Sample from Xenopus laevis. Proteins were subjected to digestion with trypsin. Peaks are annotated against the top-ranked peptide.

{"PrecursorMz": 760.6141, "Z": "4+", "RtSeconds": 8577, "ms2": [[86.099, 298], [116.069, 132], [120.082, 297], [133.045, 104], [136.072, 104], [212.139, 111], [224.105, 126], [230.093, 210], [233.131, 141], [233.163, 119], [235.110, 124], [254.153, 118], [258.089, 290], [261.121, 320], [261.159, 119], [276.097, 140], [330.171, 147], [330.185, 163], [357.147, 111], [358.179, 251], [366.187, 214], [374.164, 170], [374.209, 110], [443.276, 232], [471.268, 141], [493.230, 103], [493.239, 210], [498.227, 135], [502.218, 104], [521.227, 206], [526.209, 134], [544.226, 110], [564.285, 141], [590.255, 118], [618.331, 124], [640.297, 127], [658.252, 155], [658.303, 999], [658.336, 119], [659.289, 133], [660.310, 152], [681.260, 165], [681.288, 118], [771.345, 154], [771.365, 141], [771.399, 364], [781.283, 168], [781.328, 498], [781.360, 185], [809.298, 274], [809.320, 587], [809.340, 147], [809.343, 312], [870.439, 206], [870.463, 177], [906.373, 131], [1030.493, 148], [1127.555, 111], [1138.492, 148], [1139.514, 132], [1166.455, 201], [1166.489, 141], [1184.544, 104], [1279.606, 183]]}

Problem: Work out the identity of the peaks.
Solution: y1 +P 116.07 | y2 +C[Carbamidomethyl] 276.10 | y5 +PRE 658.30 | y6 +L 771.37 | y7 +V 870.44 | y8 +C[Carbamidomethyl] 1030.49 | y9 +P 1127.56 | y9^2+ 564.29 | y10 +G 1184.54 | b3 +RGC[Carbamidomethyl] 374.16 | b4 +F 521.23 | b4^2+ 261.12 | b5 +C[Carbamidomethyl] 681.26 | b6 +Q 809.32 | b7 +P 906.37 | b8^2+ +P 502.22 | b9 +Y 1166.49 | b10 +I 1279.61 | b10^2+ 640.30 | y2-H2O 258.09 | y4-NH3 544.23 | b3-NH3 357.15 | a4 493.24 | a6 781.33 | a9 1138.49 | internal IF-CO 233.16 | internal IF 261.16 | internal PPY 358.18 | internal PYI 374.21 | internal PPYI 471.27 | internal PPYIF 618.33 | imm(L/I) 86.10 | imm(F) 120.08 | imm(C(cam)) 133.05 | a9 13C 1139.51

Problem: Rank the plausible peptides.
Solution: RGC[Carbamidomethyl]FC[Carbamidomethyl]QPPYIFLSGTAGPC[Carbamidomethyl]VLPREC[Carbamidomethyl]P
Assignment confidence: 0.99
Alternatives: none in contention

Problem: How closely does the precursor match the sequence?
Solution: Theoretical m/z = 760.6079, thus error = +8.2 ppm.